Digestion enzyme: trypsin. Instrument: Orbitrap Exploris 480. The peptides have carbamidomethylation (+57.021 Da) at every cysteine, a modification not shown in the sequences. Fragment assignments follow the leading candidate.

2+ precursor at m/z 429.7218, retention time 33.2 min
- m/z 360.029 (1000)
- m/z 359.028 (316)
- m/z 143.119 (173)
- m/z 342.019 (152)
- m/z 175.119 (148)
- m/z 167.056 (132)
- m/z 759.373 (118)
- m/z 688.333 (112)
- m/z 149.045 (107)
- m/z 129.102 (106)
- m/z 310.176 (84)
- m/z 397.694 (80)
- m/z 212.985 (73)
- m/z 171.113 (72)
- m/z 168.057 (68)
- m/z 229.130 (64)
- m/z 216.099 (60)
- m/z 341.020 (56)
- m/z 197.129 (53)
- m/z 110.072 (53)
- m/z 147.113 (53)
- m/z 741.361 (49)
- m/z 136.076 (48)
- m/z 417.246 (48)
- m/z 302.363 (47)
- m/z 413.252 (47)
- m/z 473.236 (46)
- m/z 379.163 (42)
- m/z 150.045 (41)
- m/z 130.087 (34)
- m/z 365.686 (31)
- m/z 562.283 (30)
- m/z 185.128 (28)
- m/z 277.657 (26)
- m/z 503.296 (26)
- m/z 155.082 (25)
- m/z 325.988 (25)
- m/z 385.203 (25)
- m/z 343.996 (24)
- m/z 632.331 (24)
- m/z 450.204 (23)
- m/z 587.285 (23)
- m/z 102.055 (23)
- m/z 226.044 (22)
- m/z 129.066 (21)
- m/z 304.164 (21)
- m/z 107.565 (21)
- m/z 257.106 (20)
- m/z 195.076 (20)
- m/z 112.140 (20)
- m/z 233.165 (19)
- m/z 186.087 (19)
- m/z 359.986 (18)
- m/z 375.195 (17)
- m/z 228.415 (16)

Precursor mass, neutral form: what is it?
857.429 Da, obtained as 2 × (m/z − 1.00728).

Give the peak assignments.
129.102 (y1-H2O); 130.087 (y1-NH3); 136.076 (Y immonium); 143.119 (a2); 147.113 (y1); 171.113 (b2); 310.176 (y2); 379.163 (int TNY); 473.236 (y3); 587.285 (y4); 688.333 (y5); 741.361 (y6-H2O); 759.373 (y6)

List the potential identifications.
VATNYYK
P(correct): 99%

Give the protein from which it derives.
Ribosome assembly protein RSM22, mitochondrial (RSM22, P36056), residues 104 to 110.